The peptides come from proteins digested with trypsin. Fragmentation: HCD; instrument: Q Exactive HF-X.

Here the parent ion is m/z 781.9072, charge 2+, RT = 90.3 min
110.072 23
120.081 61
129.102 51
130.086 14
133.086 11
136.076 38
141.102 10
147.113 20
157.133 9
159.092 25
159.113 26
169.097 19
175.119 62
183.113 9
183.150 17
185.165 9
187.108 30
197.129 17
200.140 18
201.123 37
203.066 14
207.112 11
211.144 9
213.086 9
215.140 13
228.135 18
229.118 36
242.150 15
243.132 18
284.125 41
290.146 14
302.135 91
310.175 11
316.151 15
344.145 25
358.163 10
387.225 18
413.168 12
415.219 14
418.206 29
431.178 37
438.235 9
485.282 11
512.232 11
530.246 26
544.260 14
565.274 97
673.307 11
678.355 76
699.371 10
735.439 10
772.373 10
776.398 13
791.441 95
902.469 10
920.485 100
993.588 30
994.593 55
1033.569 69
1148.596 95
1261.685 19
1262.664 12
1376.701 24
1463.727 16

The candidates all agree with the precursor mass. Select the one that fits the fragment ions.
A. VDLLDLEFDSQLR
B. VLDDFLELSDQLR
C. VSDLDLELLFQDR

VSDLDLELLFQDR, choice C. Matching the b and y ions to the spectrum gives 2 for A, 2 for B and 17 for C.

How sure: 99%
Marked peaks: 120.081 F immonium, 159.113 a(2), 169.097 b(2)-H2O, 175.119 y(1), 187.108 b(2), 201.123 int DL-CO, 203.066 int SD, 215.140 int LE-CO, 229.118 int DL, 243.132 int LE, 284.125 b(3)-H2O, 290.146 y(2), 302.135 b(3), 316.151 int SDL, 344.145 int DLD, 358.163 int DLE, 387.225 a(4), 415.219 b(4), 418.206 y(3), 431.178 int SDLD, 512.232 b(5)-H2O, 530.246 b(5), 565.274 y(4), 678.355 y(5), 772.373 b(7), 791.441 y(6), 902.469 y(7)-H2O, 920.485 y(7), 1033.569 y(8), 1148.596 y(9), 1261.685 y(10), 1376.701 y(11), 1463.727 y(12)